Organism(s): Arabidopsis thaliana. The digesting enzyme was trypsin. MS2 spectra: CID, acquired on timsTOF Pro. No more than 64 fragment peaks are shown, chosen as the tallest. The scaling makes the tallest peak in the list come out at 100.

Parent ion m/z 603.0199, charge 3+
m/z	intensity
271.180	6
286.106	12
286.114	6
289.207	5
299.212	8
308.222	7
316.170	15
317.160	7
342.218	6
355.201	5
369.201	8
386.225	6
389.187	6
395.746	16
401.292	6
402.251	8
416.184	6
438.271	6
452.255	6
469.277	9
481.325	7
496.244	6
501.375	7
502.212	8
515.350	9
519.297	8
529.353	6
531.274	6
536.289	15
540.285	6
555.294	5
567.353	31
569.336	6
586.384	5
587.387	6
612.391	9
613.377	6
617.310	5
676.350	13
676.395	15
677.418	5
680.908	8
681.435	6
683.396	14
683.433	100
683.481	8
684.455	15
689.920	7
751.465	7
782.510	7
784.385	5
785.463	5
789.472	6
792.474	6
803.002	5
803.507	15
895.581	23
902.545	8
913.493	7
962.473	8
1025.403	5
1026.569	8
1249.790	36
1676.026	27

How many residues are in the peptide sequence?
Residues: 16.

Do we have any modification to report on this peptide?
Negative.

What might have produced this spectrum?
MALIEPEKLVPALQVR, confident, 99%

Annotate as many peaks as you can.
316.170 b3; 342.218 y6++; 355.201 internal-PEK; 402.251 y3; 540.285 b5-H2O; 567.353 internal-PEKLV; 569.336 y5-NH3; 586.384 y5; 680.908 y12-H2O++; 683.433 y6; 689.920 y12++; 782.510 y7; 784.385 b7; 803.002 y14++; 895.581 y8; 1249.790 y11; 1676.026 y15

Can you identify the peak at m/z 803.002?
m/z 803.002, ion y14++, the last 14 residues (LIEPEKLVPALQVR), charge 2+.

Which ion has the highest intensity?
m/z 683.433 is assigned as y6, that is, the last 6 residues (PALQVR), charge 1+.